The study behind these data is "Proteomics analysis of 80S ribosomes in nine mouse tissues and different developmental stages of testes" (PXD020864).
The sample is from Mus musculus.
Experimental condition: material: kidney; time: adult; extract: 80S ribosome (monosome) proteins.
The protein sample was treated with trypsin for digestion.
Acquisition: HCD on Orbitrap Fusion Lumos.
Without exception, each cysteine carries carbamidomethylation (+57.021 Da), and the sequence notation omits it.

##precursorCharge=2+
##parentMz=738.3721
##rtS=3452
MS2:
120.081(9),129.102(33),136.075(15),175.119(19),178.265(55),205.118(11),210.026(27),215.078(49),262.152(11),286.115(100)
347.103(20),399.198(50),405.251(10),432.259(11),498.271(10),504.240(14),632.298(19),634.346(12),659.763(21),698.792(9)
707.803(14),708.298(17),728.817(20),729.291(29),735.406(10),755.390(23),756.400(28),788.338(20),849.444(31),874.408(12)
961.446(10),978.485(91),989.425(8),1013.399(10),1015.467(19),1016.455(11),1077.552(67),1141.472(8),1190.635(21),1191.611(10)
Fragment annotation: y1 +R = 175.119, y2 +S = 262.152, y4 +GL = 432.259, y6 +TT = 634.346, y7 +T = 735.406, y8 +N = 849.444, y9 +E = 978.485, y10 +V = 1077.552, y11 +L = 1190.635, b3 +(+43.01)-GGG = 215.078, b4 +A = 286.115, b5 +L = 399.198, b6 +V = 498.271, y9-NH3 = 961.446
Shortlist: {"(+43.01)-GGGALVENTTTGLSR": "probable, 90%"}
PTMs: carbamylation on the N-terminus
Molecular formula: C59H102N20O24
Calculated mass: 1474.7376 Da
Explained intensity: 51%
Bond coverage: 10 of 14
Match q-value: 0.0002
Source protein: N-acetyltaurine hydrolase (Pter, Q60866)
Organism: Mus musculus
Neutral mass: 1474.730 Da
Order not shown by the fragments: G1-G3, G12-L13